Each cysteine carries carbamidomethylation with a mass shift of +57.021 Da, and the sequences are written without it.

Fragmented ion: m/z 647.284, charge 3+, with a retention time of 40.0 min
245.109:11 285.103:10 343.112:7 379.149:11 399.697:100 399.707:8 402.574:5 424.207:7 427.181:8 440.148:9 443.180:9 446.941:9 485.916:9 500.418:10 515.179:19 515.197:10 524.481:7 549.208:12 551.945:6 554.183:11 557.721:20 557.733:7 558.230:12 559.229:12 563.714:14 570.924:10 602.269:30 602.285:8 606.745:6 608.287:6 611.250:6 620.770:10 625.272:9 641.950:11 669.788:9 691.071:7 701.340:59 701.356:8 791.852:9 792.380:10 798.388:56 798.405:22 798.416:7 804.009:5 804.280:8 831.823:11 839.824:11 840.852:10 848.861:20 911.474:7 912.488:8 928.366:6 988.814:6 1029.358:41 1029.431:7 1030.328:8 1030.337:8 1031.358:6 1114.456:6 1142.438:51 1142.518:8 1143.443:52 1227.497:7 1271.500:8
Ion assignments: y6^2+ (399.697), b9^2+ (515.179), y4 (602.269), b11-H2O^2+ (611.250), b12^2+ (669.788), y5 (701.340), y6 (798.388), y14^2+ (848.861), y7 (911.474), b9 (1029.358), b10 (1142.438), b10 isotope (1143.443)
First choice: GWDSSHEDDLPVY(ph)LAR
Posterior probability: 85%
Other possibilities: -
Modifications: phosphorylation on Y13; Share of listed intensity explained: 49%; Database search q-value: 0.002; Residues the ladder does not order: G1-W2, D3-D9, Y13-R16

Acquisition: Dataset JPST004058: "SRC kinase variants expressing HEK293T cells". Origin (species): Homo sapiens. Sample details: strain: HEK293T; material: cell lysate; extract: TiO2 phosphopeptide enrichment. Peptides were generated by digestion with trypsin.